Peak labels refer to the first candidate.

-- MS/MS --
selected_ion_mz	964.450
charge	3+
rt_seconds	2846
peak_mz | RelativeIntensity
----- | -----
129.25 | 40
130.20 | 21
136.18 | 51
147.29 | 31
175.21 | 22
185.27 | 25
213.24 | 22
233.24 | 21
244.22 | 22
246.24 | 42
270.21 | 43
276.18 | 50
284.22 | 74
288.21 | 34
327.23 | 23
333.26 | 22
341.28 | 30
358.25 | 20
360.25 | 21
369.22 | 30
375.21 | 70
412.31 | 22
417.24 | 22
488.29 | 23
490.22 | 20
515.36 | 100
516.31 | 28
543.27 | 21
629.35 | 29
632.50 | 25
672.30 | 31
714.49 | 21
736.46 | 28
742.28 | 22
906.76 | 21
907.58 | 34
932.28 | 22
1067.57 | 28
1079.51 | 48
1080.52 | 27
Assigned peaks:
147.29,y_1
246.24,y_2
515.36,y_5
629.35,y_6
1079.51,y_9
375.21,b_3
490.22,b_4
1067.57,b_9
742.28,b_13^2
129.25,y_1-H2O
358.25,b_3-NH3
233.24,a_2
136.18,imm Y
516.31,y_5 13C
1080.52,y_9 13C
Top hit: YPNDQVGRHPFDGITDPW(kyn)YNPGDVK (prob. 40%); else none of these (prob. 60%)
Precursor neutral mass: 2890.328 Da

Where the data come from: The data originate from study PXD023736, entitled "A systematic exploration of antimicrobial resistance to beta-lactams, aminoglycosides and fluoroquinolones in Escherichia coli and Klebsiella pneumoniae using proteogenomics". The biological material was derived from Escherichia coli. The protease here was trypsin. Run on Orbitrap Fusion Lumos, fragmented with HCD. Fragment tolerance: 0.5 m/z.